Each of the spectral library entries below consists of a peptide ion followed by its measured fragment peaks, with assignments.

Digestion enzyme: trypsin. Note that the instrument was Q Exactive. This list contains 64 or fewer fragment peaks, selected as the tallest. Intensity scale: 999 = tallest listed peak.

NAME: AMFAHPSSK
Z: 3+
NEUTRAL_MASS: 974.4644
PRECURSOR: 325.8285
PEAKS
103.054	42
104.053	185 "M immonium"
106.999	72
110.071	602 "H immonium"
113.071	34
116.071	44
120.081	999 "F immonium"
127.086	763
129.066	44
129.102	363 "y1-H2O"
130.086	213 "y1-NH3"
131.016	36
131.081	41
136.076	230
142.123	37
147.112	268 "y1"
148.042	162
156.076	100
157.133	39
158.092	34
175.090	234 "a2"
175.118	179
181.109	42 "internal AH-CO"
187.144	108
191.117	133 "internal FA-CO"
192.077	49
197.128	119
206.100	49
207.112	39
208.009	167
209.103	120 "internal AH"
213.098	33
215.139	67
216.133	79 "y2-H2O"
219.113	52 "internal FA"
221.128	68
234.144	195 "y2"
235.118	130 "internal HP"
251.121	107
254.113	57
262.056	46
270.167	71
274.186	38
278.148	103 "y5 2+"
290.133	33
308.197	34
309.180	43
321.177	216 "y3"
338.184	40
356.171	136 "internal FAH"
400.218	79 "y4-H2O"
403.230	59
409.221	120
418.228	437 "y4"
434.262	45
435.264	57
442.276	151
508.286	55
518.300	38
535.308	32
536.310	84
537.275	53 "y5-H2O"
555.288	51 "y5"
626.323	57 "y6"
$$$$
Est. probability: 99%

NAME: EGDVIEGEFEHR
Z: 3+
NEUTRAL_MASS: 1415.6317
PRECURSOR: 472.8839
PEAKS
101.071	91
102.055	484 "a1"
110.071	336 "H immonium"
112.087	97 "R-NH3 immonium"
115.086	91
120.081	999 "F immonium"
129.102	559
130.050	181
130.087	146
136.075	337
141.066	194
141.102	89
143.118	247
147.113	157
156.076	107
158.092	91 "y1-NH3"
159.076	198 "a2"
169.060	310 "b2-H2O"
169.096	103
171.112	122
173.128	148
175.071	196
175.119	617 "y1"
185.055	99
185.164	298 "internal VI-CO"
187.071	176 "b2"
187.107	388
187.144	235
199.180	131
201.123	159
213.159	113 "internal VI"
215.138	442 "internal IE-CO"
225.097	91
242.149	93
243.133	225 "internal IE"
263.138	109
266.123	88
284.087	296 "b3-H2O"
294.648	193 "y4 2+"
298.102	92
310.176	141
312.177	721 "y2"
337.157	149
350.163	104 "y5-H2O 2+"
355.161	798
383.154	169 "b4-H2O"
387.678	219 "y6 2+"
434.187	105
441.219	425 "y3"
443.194	531 "y7-H2O 2+"
451.266	105
452.202	145 "y7 2+"
455.238	146
508.741	149 "y8 2+"
564.348	112
573.333	102
588.287	601 "y4"
599.290	104
717.335	95 "y5"
773.468	91
774.350	863 "y6"
885.379	97 "y7-H2O"
903.394	575 "y7"
1016.474	102 "y8"
$$$$
Est. probability: 99%

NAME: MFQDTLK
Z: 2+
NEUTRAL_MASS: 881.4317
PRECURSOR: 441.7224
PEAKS
101.071	160 "Q immonium"
102.055	37
104.053	999 "M immonium"
106.048	38
106.065	88
110.071	565
120.081	990 "F immonium"
129.102	425 "y1-H2O"
130.065	82
130.086	256 "y1-NH3"
132.080	117
136.075	451
143.118	87
147.113	413 "y1"
158.093	49
160.042	71
165.101	87
166.060	88
169.096	40
172.115	47
173.128	680
175.119	212
177.102	47
186.123	46
187.144	44 "internal TL-CO"
195.087	127
200.138	78
201.122	131
204.134	42
206.100	480
209.139	37
214.118	43
215.138	334 "internal TL"
217.135	103
235.119	237
244.092	130 "internal QD"
251.098	45
251.121	870 "a2"
260.196	123 "y2"
272.171	111
276.134	185 "internal FQ"
279.118	48 "b2"
312.154	37
327.129	119 "internal QDT-H2O"
341.190	119
345.139	163 "internal QDT"
361.243	221 "y3"
386.677	37
391.160	110 "internal FQD"
474.196	100
476.270	251 "y4"
477.280	58
492.209	94 "internal FQDT"
555.288	37
586.316	166 "y5-H2O"
587.302	340 "y5-NH3"
603.360	79
604.328	414 "y5"
613.303	104
636.309	86
648.342	44
718.379	37
749.364	47
751.396	750 "y6"
$$$$
Est. probability: 99%

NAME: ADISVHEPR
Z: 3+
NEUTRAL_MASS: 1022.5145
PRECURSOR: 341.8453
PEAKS
101.107	29
102.055	54 "E immonium"
110.071	431 "H immonium"
112.087	30 "R-NH3 immonium"
113.071	56
115.086	147
120.081	592
129.067	29
129.102	283
130.086	112
136.075	155
141.065	532
141.102	55
147.112	152
156.076	46
157.076	43
159.077	221 "a2"
159.113	228 "internal SV-CO"
173.128	98 "internal IS-CO"
175.119	290 "y1"
183.112	42 "internal IS-H2O"
183.150	37
187.071	163 "b2"
187.107	36 "internal SV"
195.089	30
197.165	217
201.123	871 "internal IS"
209.103	30
226.118	32
229.118	111 "internal DI"
233.163	42
237.133	34 "internal VH"
239.112	36 "internal HE-CO"
249.987	35
251.983	106
255.097	43
255.145	95 "y2-NH3"
262.138	47
267.107	145 "internal HE"
267.999	37
269.640	728 "y4 2+"
269.995	117
272.171	999 "y2"
298.139	96 "internal DIS-H2O"
306.154	40 "internal SVH-H2O"
306.215	33
309.132	29
311.646	40
313.260	102
316.149	35 "internal DIS"
319.174	94 "y5 2+"
323.243	153
324.165	129 "internal SVH"
362.689	240 "y6 2+"
366.177	36 "internal VHE"
369.126	29
401.215	218 "y3"
422.182	42
453.212	96 "internal SVHE"
476.746	35 "y8 2+"
538.271	596 "y4"
637.338	224 "y5"
724.372	604 "y6"
883.341	33
$$$$
Est. probability: 99%